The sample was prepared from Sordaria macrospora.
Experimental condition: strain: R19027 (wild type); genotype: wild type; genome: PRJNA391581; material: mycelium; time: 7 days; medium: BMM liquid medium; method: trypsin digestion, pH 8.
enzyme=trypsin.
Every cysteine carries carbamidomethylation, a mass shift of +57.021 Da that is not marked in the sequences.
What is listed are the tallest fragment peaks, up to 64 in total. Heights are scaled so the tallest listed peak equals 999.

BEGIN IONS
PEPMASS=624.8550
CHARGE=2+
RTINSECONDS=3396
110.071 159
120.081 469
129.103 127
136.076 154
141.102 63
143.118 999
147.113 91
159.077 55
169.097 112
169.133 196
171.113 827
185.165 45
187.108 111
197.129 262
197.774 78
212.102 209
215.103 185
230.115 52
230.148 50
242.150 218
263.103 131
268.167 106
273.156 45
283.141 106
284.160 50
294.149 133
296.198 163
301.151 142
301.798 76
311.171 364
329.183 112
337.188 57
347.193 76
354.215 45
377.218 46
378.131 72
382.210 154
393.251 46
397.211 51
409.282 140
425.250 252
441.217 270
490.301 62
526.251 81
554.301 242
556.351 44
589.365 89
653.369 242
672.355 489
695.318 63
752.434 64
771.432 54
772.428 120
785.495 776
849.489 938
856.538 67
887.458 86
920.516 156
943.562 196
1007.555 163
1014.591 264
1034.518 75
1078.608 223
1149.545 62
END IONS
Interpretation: AVASAPVVLFM(ox)K (very high, 99%)
Mods: oxidation on M11
Precursor mass error: +0.5 ppm
Bonds covered: 10 of 11
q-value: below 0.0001
Source protein: Monothiol glutaredoxin-5, mitochondrial (SMACR_04488, A0A8S9A1R8)
Stretches of unproven order: A1-V2
Annotation:
y1 +K: 147.113
y2 +M(ox): 294.149
y3 +F: 441.217
y4 +L: 554.301
y5 +V: 653.369
y6 +V: 752.434
y7 +P: 849.489
y7++: 425.250
y9 +SA: 1007.555
y10 +A: 1078.608
b2 +AV: 171.113
b3 +A: 242.150
b4 +S: 329.183
y1-H2O: 129.103
y2-CH4SO: 230.148
y3-CH4SO: 377.218
y4-CH4SO: 490.301
y7-CH4SO: 785.495
y7-CH4SO++: 393.251
y9-CH4SO: 943.562
b4-H2O: 311.171
b5-H2O: 382.210
a2: 143.118
AP-CO internal: 141.102
AS internal: 159.077
AP internal: 169.097
PV-CO internal: 169.133
PV internal: 197.129
ASA-H2O internal: 212.102
ASA internal: 230.115
APV internal: 268.167
PVV internal: 296.198
PVVL internal: 409.282
PVVLF internal: 556.351
immonium F: 120.081